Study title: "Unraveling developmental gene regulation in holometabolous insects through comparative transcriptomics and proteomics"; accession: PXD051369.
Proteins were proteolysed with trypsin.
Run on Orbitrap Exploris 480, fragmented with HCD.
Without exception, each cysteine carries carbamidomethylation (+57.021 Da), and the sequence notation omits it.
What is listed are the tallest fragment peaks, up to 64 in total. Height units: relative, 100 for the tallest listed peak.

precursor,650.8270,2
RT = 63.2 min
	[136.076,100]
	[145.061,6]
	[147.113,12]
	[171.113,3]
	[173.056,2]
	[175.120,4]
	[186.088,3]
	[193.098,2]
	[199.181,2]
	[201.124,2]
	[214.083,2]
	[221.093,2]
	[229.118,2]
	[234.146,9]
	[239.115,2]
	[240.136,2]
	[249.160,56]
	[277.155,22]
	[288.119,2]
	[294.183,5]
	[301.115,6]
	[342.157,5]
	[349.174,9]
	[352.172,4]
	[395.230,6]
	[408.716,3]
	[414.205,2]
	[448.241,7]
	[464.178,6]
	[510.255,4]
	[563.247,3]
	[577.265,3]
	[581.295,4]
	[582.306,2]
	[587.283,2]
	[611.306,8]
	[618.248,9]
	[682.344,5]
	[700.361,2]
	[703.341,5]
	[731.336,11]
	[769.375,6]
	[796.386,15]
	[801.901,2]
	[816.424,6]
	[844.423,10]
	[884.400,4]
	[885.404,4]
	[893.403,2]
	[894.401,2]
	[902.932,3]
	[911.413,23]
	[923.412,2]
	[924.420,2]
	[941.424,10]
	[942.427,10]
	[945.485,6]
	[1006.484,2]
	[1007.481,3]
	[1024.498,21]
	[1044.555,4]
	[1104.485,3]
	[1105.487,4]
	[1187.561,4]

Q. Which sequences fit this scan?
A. {"LYIDGQYVDSK": "99%"}

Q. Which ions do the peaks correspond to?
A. 136.076: Y immonium; 145.061: int. DG-CO; 147.113: y1; 173.056: int. DG; 186.088: int. GQ; 201.124: int. ID-CO; 229.118: int. ID; 234.146: y2; 249.160: a2; 277.155: b2; 301.115: int. DGQ; 349.174: y3; 448.241: y4; 464.178: int. DGQY; 611.306: y5; 796.386: y7; 893.403: y8-H2O; 894.401: y8-H2O iso1; 911.413: y8; 1006.484: y9-H2O; 1024.498: y9; 1187.561: y10

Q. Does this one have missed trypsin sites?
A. Count: 0.